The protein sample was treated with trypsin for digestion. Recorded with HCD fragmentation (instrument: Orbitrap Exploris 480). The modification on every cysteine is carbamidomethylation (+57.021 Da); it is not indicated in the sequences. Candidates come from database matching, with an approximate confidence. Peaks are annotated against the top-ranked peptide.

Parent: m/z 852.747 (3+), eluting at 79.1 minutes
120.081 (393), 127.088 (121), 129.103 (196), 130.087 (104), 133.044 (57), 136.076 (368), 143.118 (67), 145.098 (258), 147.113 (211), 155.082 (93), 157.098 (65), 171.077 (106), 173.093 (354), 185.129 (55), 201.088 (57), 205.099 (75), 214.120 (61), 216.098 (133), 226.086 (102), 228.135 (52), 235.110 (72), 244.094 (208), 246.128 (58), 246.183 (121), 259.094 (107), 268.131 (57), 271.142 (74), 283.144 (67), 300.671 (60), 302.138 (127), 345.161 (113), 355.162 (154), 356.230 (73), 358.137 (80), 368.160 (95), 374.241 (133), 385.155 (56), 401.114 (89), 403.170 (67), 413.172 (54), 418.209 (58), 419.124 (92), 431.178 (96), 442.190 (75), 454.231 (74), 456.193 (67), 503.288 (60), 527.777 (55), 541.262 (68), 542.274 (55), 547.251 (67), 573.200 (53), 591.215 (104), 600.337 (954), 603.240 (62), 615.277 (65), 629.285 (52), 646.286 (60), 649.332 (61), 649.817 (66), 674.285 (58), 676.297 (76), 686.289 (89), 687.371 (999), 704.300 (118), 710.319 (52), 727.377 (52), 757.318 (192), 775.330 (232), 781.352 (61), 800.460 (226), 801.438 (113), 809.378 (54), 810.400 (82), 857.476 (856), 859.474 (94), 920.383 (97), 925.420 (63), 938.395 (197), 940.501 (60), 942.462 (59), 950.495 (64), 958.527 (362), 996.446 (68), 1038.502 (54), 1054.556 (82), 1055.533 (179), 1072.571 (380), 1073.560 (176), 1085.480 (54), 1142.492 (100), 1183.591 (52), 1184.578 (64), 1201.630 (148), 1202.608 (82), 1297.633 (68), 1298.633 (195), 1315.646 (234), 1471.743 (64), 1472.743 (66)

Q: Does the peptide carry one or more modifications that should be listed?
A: No modification to report.

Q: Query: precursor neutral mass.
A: 2555.219 Da. Working: subtract the proton mass 1.00728 from the m/z, then multiply by 3.

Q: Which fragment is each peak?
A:
* 147.113 = y1 +K
* 246.183 = y2 +V
* 374.241 = y3 +Q
* 503.288 = y4 +E
* 600.337 = y5 +P
* 300.671 = y5++
* 687.371 = y6 +S
* 800.460 = y7 +L
* 857.476 = y8 +G
* 958.527 = y9 +T
* 1072.571 = y10 +N
* 1201.630 = y11 +E
* 1315.646 = y12 +N
* 1471.743 = y14 +GV
* 173.093 = b2 +TA
* 302.138 = b3 +E
* 431.178 = b4 +E
* 591.215 = b5 +C
* 704.300 = b6 +L
* 775.330 = b7 +A
* 938.395 = b8 +Y
* 1085.480 = b9 +F
* 1142.492 = b10 +G
* 129.103 = y1-H2O
* 130.087 = y1-NH3
* 356.230 = y3-H2O
* 940.501 = y9-H2O
* 1054.556 = y10-H2O
* 1055.533 = y10-NH3
* 527.777 = y10-H2O++
* 1183.591 = y11-H2O
* 1184.578 = y11-NH3
* 1297.633 = y12-H2O
* 1298.633 = y12-NH3
* 649.332 = y12-H2O++
* 649.817 = y12-NH3++
* 727.377 = y14-H2O++
* 155.082 = b2-H2O
* 413.172 = b4-H2O
* 573.200 = b5-H2O
* 686.289 = b6-H2O
* 757.318 = b7-H2O
* 920.383 = b8-H2O
* 145.098 = a2
* 676.297 = a6
* 157.098 = internal-GV
* 185.129 = internal-LA
* 201.088 = internal-AE
* 205.099 = internal-FG
* 214.120 = internal-VN
* 216.098 = internal-NT
* 228.135 = internal-QV
* 235.110 = internal-AY
* 244.094 = internal-NE
* 259.094 = internal-EE
* 271.142 = internal-GVN
* 345.161 = internal-CLA
* 355.162 = internal-PEQ
* 358.137 = internal-NEN
* 368.160 = internal-YFG
* 401.114 = internal-EEC-H2O
* 418.209 = internal-FGVN
* 419.124 = internal-EEC
* 454.231 = internal-PEQV
* 120.081 = F immonium
* 133.044 = C(cam) immonium
* 136.076 = Y immonium
* 1472.743 = y14 13C

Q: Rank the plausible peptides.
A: TAEECLAYFGVNENTGLSPEQVK, 90%

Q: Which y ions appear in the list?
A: y1, y2, y3, y4, y5, y6, y7, y8, y9, y10, y11, y12 and y14.

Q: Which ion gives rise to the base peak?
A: The m/z 687.371 peak is y6, meaning the last 6 residues (SPEQVK), charge 1+.

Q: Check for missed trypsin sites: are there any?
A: It has none.

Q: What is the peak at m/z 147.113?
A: The signal at m/z 147.113 corresponds to y1, namely the last residue (K), charge 1+.